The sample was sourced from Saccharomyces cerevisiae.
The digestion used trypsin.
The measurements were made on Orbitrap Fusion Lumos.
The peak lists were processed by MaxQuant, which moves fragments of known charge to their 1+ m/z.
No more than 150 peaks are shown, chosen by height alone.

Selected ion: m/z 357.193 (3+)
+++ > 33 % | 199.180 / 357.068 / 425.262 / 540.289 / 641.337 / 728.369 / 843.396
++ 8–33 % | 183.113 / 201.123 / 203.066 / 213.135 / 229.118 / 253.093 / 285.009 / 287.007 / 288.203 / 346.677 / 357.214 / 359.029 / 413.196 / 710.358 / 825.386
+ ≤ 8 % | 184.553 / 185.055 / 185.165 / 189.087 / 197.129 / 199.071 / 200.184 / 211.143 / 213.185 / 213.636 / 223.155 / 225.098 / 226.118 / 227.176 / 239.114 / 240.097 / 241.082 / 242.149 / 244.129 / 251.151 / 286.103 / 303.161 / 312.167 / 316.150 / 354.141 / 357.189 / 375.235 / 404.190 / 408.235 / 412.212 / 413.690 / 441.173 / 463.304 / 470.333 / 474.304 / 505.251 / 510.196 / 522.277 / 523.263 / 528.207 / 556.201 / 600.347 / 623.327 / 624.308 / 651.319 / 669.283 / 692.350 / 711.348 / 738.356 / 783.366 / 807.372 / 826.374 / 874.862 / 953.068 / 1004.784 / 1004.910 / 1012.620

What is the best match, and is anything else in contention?
IIDSTDHIR, 99%

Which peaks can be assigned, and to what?
DS-H2O internal 185.055 | ST internal 189.087 | a2 199.180 | a2 iso1 200.184 | ID-CO internal 201.123 | DS internal 203.066 | y3 2+ 213.135 | y3 2+ iso1 213.636 | HI-CO internal 223.155 | DH-CO internal 225.098 | b2 227.176 | ID internal 229.118 | HI internal 251.151 | DH internal 253.093 | y2 288.203 | y5-H2O 2+ 312.167 | IDS internal 316.150 | TDH internal 354.141 | y3-NH3 408.235 | y7-H2O 2+ 413.196 | y7-NH3 2+ 413.690 | y3 425.262 | STDH internal 441.173 | y4-H2O 522.277 | y4-NH3 523.263 | y4 540.289 | y5-H2O 623.327 | y5-NH3 624.308 | y5 641.337 | y6-H2O 710.358 | y6-NH3 711.348 | y6 728.369 | y7-H2O 825.386 | y7-NH3 826.374 | y7 843.396

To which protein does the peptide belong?
Exosome complex protein LRP1 (LRP1, P38801), residues 155 to 163.

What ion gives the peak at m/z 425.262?
The identity of the m/z 425.262 peak is y3: the last 3 residues (HIR), charge 1+.

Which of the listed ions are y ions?
y2, y3, y4, y5, y6 and y7.

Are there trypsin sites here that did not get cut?
The peptide contains none.